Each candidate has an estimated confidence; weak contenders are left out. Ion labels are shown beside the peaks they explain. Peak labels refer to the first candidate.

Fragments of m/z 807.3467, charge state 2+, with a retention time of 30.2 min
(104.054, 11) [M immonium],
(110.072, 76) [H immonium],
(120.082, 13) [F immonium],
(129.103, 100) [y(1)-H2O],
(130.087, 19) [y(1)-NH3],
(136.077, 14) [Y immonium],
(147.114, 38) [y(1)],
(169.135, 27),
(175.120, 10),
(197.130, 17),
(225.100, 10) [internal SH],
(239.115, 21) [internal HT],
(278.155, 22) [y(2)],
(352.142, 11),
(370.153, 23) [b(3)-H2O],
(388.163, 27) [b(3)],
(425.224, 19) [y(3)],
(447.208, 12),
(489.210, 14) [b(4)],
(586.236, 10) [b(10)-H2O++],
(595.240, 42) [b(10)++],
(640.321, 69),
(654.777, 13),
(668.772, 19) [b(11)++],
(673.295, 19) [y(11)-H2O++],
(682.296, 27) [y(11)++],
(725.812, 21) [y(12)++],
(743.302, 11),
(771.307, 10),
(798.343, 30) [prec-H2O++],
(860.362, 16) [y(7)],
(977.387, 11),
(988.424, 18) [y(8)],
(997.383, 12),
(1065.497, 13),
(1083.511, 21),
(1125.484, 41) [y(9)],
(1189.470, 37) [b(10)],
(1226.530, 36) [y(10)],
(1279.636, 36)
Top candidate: YSHTHQSNPDFMK, carrying a sodium ion in place of a proton (+21.982 Da) at an undetermined site
Assignment confidence: probable, 90%
Taxon: Candida albicans

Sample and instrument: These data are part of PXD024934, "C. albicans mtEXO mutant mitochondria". Sample from Candida albicans. Sample conditions: material: isolated mitochondria; extract: FASP trypsin digest. The digesting enzyme was trypsin. The fragmentation method was HCD, and the measurements were made on LTQ Orbitrap Elite.